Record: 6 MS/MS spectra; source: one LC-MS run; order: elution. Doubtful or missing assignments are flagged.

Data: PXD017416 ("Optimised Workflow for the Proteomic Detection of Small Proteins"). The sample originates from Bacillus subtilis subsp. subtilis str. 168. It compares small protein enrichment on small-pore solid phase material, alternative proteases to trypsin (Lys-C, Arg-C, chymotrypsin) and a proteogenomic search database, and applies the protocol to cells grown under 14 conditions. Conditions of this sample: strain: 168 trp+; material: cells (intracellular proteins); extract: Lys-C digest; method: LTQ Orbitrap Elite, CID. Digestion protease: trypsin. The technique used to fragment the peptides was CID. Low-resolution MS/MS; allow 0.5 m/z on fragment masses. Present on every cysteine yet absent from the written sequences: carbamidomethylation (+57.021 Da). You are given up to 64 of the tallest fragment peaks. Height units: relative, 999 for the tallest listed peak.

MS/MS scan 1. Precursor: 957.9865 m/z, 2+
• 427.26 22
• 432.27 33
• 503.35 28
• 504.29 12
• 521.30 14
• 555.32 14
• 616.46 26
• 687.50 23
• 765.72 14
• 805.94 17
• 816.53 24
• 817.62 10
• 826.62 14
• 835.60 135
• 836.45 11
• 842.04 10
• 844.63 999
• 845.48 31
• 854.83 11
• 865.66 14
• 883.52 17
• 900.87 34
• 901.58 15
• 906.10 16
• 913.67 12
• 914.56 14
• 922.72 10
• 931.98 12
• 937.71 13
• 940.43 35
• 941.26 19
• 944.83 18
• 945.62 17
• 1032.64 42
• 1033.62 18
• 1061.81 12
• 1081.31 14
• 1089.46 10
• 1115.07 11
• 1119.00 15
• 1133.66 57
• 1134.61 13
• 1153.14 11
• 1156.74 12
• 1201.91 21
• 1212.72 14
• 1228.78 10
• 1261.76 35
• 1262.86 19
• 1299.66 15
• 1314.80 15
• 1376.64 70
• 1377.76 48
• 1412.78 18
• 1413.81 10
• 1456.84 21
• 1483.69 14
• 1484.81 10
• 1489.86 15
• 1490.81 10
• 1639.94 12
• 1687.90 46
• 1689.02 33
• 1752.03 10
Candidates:
  NLPTIDQTSEEALAGVEK, 0.99
What each peak is:
y4+: 432.27
y5+: 503.35
y5+ isotope: 504.29
y6+: 616.46
y7+: 687.50
y8+: 816.53
y8+ isotope: 817.62
y16-H2O++: 835.60
y16++: 844.63
y10+: 1032.64
y10+ isotope: 1033.62
y11+: 1133.66
y11+ isotope: 1134.61
y12+: 1261.76
y12+ isotope: 1262.86
y13+: 1376.64
y13+ isotope: 1377.76
y16+: 1687.90
y16+ isotope: 1689.02

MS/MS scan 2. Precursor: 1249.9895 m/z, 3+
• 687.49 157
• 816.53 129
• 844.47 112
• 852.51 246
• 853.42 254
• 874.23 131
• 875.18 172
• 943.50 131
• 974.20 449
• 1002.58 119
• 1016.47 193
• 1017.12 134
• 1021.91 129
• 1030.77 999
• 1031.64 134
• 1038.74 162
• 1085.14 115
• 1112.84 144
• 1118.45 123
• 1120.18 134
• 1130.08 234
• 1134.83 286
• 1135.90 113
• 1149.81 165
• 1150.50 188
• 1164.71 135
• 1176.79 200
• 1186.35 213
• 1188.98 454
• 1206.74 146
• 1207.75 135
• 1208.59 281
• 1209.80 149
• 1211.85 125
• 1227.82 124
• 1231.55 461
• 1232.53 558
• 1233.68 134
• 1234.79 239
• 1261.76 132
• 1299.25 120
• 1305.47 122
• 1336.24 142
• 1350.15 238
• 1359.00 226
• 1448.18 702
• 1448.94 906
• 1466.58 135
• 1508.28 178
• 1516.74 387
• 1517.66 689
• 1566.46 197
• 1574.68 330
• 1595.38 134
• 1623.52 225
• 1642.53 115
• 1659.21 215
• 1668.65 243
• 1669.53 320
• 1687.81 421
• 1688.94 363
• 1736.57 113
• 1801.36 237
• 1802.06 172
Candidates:
  LAVQSTDHPTALVLTRQ(deam)N(deam)LPTIDQTSEEALAGVEK, 0.40
  LAVQ(deam)STDHPTALVLTRQNLPTIDQTSEEALAGVEK isolated at M+1, 0.15
  LAVQSTDHPTALVLTRQN(deam)LPTIDQ(deam)TSEEALAGVEK, 0.10
  LAVQSTDHPTALVLTRQ(deam)NLPTIDQ(deam)TSEEALAGVEK, 0.10
What each peak is, assuming the first:
y7+: 687.49
y8+: 816.53
y16++: 844.47
b8+: 852.51
b21++: 1130.08
y33+++: 1188.98
y22++: 1208.59
b12+: 1234.79
y12+: 1261.76
b24-H2O++: 1299.25
y25++ or b25-H2O++: 1350.15
b25++: 1359.00
y27++: 1448.94
y28++: 1517.66
y29++: 1574.68
b30++: 1623.52
b31++: 1659.21
y16+ or b32++: 1687.81

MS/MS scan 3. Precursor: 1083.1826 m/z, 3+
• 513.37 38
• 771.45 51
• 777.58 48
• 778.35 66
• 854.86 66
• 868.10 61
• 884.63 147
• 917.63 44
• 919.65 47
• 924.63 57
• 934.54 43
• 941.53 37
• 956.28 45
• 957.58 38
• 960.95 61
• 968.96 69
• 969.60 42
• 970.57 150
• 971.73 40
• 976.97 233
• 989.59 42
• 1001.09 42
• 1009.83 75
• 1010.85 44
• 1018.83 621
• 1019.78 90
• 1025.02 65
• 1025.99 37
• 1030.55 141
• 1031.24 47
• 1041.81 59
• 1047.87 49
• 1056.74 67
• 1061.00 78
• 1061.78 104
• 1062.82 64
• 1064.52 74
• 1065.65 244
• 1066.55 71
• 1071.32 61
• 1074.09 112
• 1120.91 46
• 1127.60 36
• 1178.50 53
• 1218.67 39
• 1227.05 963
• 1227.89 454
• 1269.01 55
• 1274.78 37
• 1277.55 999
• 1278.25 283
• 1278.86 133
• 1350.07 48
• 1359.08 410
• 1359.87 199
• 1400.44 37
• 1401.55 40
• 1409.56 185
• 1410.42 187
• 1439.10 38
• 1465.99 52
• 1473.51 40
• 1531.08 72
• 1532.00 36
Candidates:
  WNQTYTPDDYVYEISQ(deam)DNSLSNVPLRK isolated at M+1, 0.50
  WN(deam)QTYTPDDYVYEISQ(deam)DNSLSNVPLRK, 0.15
  WN(deam)QTYTPDDYVYEISQDNSLSNVPLRK isolated at M+1, 0.10
  WNQ(deam)TYTPDDYVYEISQ(deam)DNSLSNVPLRK, 0.05
What each peak is, assuming the first:
y4+: 513.37
y25-H2O+++: 976.97
y10+: 1127.60
y20++: 1178.50
y21++: 1227.05
y22++: 1277.55
y23++: 1359.08
y24++: 1409.56

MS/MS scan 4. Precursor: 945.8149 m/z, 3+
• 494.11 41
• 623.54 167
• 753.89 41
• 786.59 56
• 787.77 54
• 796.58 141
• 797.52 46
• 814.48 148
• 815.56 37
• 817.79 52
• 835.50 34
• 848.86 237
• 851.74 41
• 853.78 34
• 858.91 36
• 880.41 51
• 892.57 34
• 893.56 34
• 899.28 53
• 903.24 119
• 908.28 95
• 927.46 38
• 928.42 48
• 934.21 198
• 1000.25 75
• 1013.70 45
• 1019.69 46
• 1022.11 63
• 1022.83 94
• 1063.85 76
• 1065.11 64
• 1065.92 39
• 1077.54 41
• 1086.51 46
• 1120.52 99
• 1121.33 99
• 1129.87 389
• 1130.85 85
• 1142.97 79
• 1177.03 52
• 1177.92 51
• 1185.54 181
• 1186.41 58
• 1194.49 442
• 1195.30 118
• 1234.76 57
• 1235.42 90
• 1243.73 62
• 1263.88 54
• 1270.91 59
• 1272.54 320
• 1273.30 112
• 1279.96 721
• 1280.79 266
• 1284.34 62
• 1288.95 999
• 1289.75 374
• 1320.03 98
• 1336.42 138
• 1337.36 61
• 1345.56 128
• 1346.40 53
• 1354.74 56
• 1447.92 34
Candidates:
  QYGVESQEVLNQ(deam)VDRLNRMISDLK, 0.25
  QYGVESQ(deam)EVLNQVDRLNRMISDLK, 0.25
  QYGVESQEVLN(deam)QVDRLNRMISDLK, 0.15
  QYGVESQEVLNQVDRLN(deam)RMISDLK, 0.15
The doubt is over which residue is modified.
What each peak is, assuming the first:
y10++: 623.54
y22+++: 848.86
y23+++ or b8-H2O+: 903.24
y15++: 908.28
y17++: 1022.83
y18++: 1086.51
y19-H2O++: 1121.33
y19++: 1129.87
y20-H2O++: 1185.54
y20++: 1194.49
y21-H2O++: 1235.42
y22++: 1272.54
b22++: 1288.95
b23-H2O++: 1336.42
b23++ or y23-H2O++: 1345.56

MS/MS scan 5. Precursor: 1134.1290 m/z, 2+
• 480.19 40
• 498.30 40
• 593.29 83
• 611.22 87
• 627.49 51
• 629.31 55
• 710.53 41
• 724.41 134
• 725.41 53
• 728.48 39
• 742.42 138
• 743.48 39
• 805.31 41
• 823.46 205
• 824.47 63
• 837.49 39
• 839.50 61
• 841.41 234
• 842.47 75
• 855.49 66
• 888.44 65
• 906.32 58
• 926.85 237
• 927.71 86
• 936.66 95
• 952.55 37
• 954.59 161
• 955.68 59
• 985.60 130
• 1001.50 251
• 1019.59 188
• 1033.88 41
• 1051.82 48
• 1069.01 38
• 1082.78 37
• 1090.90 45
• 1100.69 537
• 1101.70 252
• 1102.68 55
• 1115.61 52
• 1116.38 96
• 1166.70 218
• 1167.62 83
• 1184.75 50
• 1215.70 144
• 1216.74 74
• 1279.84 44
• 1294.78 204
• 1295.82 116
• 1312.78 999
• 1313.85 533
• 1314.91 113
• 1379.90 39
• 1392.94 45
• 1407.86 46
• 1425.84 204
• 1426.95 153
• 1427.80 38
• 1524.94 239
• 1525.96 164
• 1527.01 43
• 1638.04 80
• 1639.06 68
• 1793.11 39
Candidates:
  TERLLIESADALIVLSTFM(ox)K isolated at M+1, 0.90
What each peak is:
y11++: 627.49
y5+: 629.31
y6-H2O+: 724.41
y6+: 742.42
y6+ isotope: 743.48
y7-H2O+: 823.46
b7-H2O+: 837.49
y7+: 841.41
y7+ isotope: 842.47
b7+: 855.49
y8-H2O+: 936.66
y8+: 954.59
y8+ isotope: 955.68
a9+: 985.60
a10+: 1100.69
b12-H2O+: 1294.78
b12-H2O+ isotope: 1295.82
b12+: 1312.78
b12+ isotope: 1313.85
b13-H2O+: 1407.86
b13+: 1425.84
b13+ isotope: 1426.95
b14+: 1524.94
b14+ isotope: 1525.96
b15+: 1638.04
b15+ isotope: 1639.06

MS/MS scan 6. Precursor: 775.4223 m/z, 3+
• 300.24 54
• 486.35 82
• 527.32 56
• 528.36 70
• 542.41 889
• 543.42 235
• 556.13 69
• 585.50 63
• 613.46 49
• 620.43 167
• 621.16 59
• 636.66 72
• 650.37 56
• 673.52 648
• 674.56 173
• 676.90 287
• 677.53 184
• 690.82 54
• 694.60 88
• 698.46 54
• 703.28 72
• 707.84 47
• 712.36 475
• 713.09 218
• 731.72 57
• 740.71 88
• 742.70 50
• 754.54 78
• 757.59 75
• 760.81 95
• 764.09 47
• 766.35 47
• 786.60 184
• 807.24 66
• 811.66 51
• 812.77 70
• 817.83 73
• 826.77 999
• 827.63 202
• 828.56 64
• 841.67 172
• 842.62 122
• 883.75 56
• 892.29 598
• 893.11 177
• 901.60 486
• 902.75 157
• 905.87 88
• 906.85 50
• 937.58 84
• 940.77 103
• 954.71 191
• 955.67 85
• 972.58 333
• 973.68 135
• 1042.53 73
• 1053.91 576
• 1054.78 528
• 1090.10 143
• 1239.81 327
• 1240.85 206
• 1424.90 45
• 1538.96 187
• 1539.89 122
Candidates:
  IGGGGLTGVELVGELADIMPNLAK, 0.99
What each peak is:
y5+: 542.41
y5+ isotope: 543.42
b13++: 556.13
a8+: 585.50
b8+: 613.46
b14++: 620.43
y12++: 636.66
y6+: 673.52
y6+ isotope: 674.56
b15++ or y13-H2O++: 676.90
b9-H2O+: 694.60
b16++ or b9+: 712.36
y14++: 742.70
y7+: 786.60
y15++: 807.24
b18-H2O++: 817.83
b18++: 826.77
b10+: 841.67
b19++: 892.29
y8+: 901.60
y8+ isotope: 902.75
b20++: 940.77
b11+: 954.71
y9+: 972.58
y9+ isotope: 973.68
b22++ or b12+: 1053.91
b14+: 1239.81
b14+ isotope: 1240.85
b17+: 1538.96
b17+ isotope: 1539.89